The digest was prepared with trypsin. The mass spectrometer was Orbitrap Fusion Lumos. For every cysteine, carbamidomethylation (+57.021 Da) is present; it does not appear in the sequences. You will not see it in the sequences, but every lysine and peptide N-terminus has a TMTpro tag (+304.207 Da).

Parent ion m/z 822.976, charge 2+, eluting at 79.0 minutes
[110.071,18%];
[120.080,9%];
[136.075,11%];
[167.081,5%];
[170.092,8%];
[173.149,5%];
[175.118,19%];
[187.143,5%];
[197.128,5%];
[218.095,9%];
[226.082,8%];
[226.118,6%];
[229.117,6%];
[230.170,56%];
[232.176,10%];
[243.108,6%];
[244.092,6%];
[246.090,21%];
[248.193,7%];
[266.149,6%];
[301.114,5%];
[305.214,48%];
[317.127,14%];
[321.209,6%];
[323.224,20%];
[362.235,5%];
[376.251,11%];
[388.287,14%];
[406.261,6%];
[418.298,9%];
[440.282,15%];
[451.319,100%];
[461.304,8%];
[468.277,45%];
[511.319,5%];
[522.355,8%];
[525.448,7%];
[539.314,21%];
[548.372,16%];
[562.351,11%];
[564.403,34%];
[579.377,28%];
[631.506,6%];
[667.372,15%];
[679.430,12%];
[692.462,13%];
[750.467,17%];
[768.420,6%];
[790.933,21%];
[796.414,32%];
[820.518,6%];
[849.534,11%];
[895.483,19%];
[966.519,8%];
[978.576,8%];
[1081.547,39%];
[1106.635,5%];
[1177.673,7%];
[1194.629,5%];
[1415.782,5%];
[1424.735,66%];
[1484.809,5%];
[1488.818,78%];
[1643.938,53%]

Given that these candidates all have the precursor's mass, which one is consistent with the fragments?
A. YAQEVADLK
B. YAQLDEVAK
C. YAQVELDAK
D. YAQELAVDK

A, sequence YAQEVADLK. Ion matches (b and y): 16 for A, 11 for B, 11 for C and 10 for D.

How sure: firm
Assignments:
  451.319 y1 +K
  564.403 y2 +L
  679.430 y3 +D
  750.467 y4 +A
  849.534 y5 +V
  978.576 y6 +E
  1106.635 y7 +Q
  1177.673 y8 +A
  468.277 b1 +Y
  539.314 b2 +A
  667.372 b3 +Q
  796.414 b4 +E
  895.483 b5 +V
  966.519 b6 +A
  1081.547 b7 +D
  1194.629 b8 +L
  440.282 a1
  511.319 a2
  768.420 a4
  136.075 imm Y
  305.214 tag ion